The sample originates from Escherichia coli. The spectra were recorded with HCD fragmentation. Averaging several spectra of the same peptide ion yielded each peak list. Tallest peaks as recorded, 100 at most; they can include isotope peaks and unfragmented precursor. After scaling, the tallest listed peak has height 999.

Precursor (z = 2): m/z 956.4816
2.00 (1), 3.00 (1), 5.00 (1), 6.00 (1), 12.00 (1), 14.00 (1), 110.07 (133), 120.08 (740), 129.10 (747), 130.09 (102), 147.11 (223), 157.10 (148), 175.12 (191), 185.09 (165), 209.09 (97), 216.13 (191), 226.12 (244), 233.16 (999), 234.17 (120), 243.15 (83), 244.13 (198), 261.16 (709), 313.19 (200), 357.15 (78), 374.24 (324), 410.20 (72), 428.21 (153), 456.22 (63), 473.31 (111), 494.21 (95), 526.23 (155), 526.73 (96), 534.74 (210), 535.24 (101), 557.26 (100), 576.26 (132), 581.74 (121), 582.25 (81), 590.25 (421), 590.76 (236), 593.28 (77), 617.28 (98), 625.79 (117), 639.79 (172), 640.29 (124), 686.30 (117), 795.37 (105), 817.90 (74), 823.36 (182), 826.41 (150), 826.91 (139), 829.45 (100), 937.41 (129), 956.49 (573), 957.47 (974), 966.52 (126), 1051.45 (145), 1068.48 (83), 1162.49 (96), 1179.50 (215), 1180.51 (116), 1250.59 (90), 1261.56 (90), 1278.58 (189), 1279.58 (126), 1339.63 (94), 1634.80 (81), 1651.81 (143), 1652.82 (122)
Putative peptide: FIPSKDEEHNNQVLNK, very high, 99%
Calculated monoisotopic mass: 1910.9486 Da; Organism: Escherichia coli; Order taken from the database: F1-K5, D6-E8, N10-Q12
Peak labels: 110.07 imm(H); 120.08 imm(F); 129.10 y1-H2O+; 130.09 y1-NH3+; 147.11 y1+; 157.10 internal PS-CO; 185.09 internal PS; 216.13 internal SK; 233.16 a2+; 234.17 a2+ M+1; 243.15 y2-H2O+; 244.13 y2-NH3+; 313.19 internal PSK; 357.15 internal NNQ; 374.24 y3+; 428.21 internal PSKD; 456.22 internal NNQV; 473.31 y4+; 494.21 internal HNNQ; 557.26 internal PSKDE; 686.30 internal PSKDEE; 817.90 b14-NH3++; 826.41 b14++; 826.91 b14++ M+1; 829.45 y7+; 956.49 parent++; 966.52 y8+; 1339.63 y11+; 1634.80 b14-NH3+; 1651.81 b14+; 1652.82 b14+ M+1